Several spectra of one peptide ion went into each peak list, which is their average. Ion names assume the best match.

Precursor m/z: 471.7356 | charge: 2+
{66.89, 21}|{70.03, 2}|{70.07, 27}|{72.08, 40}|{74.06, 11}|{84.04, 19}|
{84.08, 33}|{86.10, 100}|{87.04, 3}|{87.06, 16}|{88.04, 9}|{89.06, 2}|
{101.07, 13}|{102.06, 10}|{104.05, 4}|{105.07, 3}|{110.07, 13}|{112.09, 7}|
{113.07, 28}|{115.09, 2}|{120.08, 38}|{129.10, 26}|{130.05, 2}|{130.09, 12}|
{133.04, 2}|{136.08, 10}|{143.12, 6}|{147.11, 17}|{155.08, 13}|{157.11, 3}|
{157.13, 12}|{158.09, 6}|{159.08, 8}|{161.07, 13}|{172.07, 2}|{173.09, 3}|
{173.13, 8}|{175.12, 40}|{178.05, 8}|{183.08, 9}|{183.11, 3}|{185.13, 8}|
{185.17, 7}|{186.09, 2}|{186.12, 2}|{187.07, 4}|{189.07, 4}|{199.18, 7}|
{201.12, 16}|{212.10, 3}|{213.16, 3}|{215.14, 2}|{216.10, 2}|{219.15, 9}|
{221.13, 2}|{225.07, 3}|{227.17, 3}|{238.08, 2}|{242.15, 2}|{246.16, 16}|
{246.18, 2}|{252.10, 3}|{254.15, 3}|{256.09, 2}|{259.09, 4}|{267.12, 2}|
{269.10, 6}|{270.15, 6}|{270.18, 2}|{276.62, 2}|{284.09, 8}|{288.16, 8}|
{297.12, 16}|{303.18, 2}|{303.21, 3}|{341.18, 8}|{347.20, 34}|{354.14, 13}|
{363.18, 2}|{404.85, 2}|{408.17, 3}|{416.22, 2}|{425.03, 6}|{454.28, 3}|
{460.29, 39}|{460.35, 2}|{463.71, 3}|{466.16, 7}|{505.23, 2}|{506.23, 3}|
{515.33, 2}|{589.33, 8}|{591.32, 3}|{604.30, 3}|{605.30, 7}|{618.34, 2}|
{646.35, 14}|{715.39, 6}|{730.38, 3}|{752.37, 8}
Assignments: 74.06 Imm-T | 84.04 a1+ | 86.10 Imm-L/I | 87.06 Imm-N | 102.06 Imm-E | 112.09 Imm-R-NH3 | 155.08 a2+ | 157.11 y1-H2O+ | 158.09 y1-NH3+ | 175.12 y1+ | 183.08 b2+ | 246.16 y2+ | 297.12 b3+ | 347.20 y3+ | 354.14 b4+ | 416.22 y8++ | 460.29 y4+ | 466.16 b5-NH3+ | 589.33 y5+ | 646.35 y6+
Best hit: Q[Gln->pyro-Glu]ANGELTAR
How sure: confident
Modified residues: cyclisation to pyroglutamate on Q1
Matched intensity: 40%
Bonds covered: 8 of 8
Organism: Escherichia coli
Order taken from the database: none

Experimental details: The sample under study is from Escherichia coli. Fragmentation was carried out by HCD.